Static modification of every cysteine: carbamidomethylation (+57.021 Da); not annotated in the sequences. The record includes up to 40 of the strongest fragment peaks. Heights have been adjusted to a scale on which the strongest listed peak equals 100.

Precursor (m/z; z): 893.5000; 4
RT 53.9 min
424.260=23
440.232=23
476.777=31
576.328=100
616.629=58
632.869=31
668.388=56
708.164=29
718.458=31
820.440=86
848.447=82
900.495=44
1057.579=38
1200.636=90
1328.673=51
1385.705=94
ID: NPLVSAASVIAAGLAVGLASIGPGVGQGTAAGQAVEGIAR
Posterior probability: 0.60
Not ruled out: another sequence or form (0.40)
Measured neutral mass: 3569.971 Da
Annotation: 424.260 is b(4), 848.447 is y(19)++, 900.495 is y(9), 1200.636 is y(13), 1328.673 is y(14), 1385.705 is y(15)

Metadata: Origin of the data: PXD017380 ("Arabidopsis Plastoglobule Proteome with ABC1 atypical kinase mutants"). Taxon: Arabidopsis thaliana. Conditions of this sample: strain: Col-0; time: 2.5 weeks growth; medium: soil, 16 hour photoperiod. The digestion used trypsin. Measured on Q Exactive.